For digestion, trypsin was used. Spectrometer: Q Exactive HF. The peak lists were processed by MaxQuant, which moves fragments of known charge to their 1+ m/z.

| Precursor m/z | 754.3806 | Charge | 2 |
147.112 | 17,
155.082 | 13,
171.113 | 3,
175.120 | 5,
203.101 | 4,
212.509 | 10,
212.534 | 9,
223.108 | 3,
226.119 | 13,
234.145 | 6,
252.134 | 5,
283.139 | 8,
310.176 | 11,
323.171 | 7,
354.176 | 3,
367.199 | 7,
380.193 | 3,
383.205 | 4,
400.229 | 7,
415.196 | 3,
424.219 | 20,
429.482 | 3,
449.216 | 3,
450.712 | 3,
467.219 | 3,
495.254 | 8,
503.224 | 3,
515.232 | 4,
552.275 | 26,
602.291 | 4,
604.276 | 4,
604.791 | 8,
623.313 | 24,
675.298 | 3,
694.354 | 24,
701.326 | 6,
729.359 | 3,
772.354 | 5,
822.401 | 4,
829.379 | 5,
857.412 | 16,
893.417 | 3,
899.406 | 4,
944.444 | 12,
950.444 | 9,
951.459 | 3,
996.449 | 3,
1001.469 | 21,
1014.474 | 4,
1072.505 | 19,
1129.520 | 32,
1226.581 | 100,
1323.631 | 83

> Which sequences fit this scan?
LAPPGAGSYAAGAGGYK
Posterior probability: 99%
Other contenders: none found

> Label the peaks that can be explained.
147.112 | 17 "y1",
155.082 | 13 "int(PG)",
171.113 | 3 "?",
175.120 | 5 "?",
203.101 | 4 "?",
212.509 | 10 "?",
212.534 | 9 "?",
223.108 | 3 "?",
226.119 | 13 "int(PGA)",
234.145 | 6 "?",
252.134 | 5 "int(PPG)",
283.139 | 8 "int(PGAG)",
310.176 | 11 "y2",
323.171 | 7 "int(APPG)",
354.176 | 3 "?",
367.199 | 7 "y3",
380.193 | 3 "int(PPGAG)",
383.205 | 4 "?",
400.229 | 7 "?",
415.196 | 3 "?",
424.219 | 20 "y4",
429.482 | 3 "?",
449.216 | 3 "?",
450.712 | 3 "?",
467.219 | 3 "?",
495.254 | 8 "y5",
503.224 | 3 "?",
515.232 | 4 "?",
552.275 | 26 "y6",
602.291 | 4 "?",
604.276 | 4 "?",
604.791 | 8 "y14-H2O++",
623.313 | 24 "y7",
675.298 | 3 "?",
694.354 | 24 "y8",
701.326 | 6 "?",
729.359 | 3 "?",
772.354 | 5 "?",
822.401 | 4 "?",
829.379 | 5 "?",
857.412 | 16 "y9",
893.417 | 3 "?",
899.406 | 4 "?",
944.444 | 12 "y10",
950.444 | 9 "?",
951.459 | 3 "?",
996.449 | 3 "?",
1001.469 | 21 "y11",
1014.474 | 4 "?",
1072.505 | 19 "y12",
1129.520 | 32 "y13",
1226.581 | 100 "y14",
1323.631 | 83 "y15"

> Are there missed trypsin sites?
No.